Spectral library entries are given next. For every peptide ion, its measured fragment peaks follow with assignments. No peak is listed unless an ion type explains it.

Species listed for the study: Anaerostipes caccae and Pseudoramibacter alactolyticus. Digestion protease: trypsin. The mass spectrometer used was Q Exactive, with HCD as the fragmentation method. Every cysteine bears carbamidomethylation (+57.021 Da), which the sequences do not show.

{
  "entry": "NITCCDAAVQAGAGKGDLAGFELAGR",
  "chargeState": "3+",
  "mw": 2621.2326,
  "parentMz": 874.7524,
  "masses": [200.139, 228.134, 1418.729, 1617.820, 1290.678, 820.427, 933.513, 929.993, 1198.043, 1105.565, 894.477, 1067.532, 262.084, 329.182, 1489.758, 749.396, 1600.791, 1048.540, 1361.712, 745.396, 416.264, 800.902, 347.100],
  "heights": [999, 545, 358, 340, 329, 305, 275, 275, 269, 254, 191, 174, 171, 168, 165, 164, 141, 138, 130, 125, 115, 108, 96],
  "annotation": ["a2+", "b2+", "y15+", "y17+", "y13+", "y8+", "y9+", "y20++", "y24++", "y11+", "y19++", "y22++", "internal TC", "b3+", "y16+", "y7+", "y17-NH3+", "y10+", "y14+", "y16++", "y4+", "y17-NH3++", "internal CDA"]
}
Certainty: 99%